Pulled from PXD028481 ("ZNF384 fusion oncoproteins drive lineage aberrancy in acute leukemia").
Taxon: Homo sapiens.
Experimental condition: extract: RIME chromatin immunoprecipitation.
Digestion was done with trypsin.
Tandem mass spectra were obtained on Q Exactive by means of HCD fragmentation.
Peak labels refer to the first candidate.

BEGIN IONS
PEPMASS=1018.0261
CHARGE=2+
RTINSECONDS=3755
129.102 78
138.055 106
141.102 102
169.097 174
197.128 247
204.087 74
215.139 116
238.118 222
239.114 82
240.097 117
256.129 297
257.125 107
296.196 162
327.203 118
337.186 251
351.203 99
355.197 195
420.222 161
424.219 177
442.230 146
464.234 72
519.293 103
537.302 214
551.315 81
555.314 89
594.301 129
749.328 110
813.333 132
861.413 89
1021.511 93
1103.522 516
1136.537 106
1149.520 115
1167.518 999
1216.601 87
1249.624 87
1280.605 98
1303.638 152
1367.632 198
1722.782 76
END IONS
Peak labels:
ion	m/z
y4	464.234
y7 +SM(ox)D	813.333
y11	1167.518
y12 +L	1280.605
y13 +S	1367.632
y17^2+	861.413
b2 +LT	215.139
y1-18	129.102
y7-64	749.328
y11-64	1103.522
y12-64	1216.601
y13-64	1303.638
b2-18	197.128
b3-18	296.196
b6-18	551.315
int. PAS-18	238.118
int. PAS	256.129
int. VPAS	355.197
int. PASVS	442.230
int. PASVSL	555.314
Proposed sequence: LTVPASVSLPSGISM(ox)DTESK, highly likely
PTMs: oxidation on M15 | Intensity explained: 62% | Bonds covered: 7 of 19 | Protein's organism: Homo sapiens | Neutral mass: 2034.038 Da | Order taken from the database: L1-T2, P4-V7, P10-I13, S14-D16, T17-K20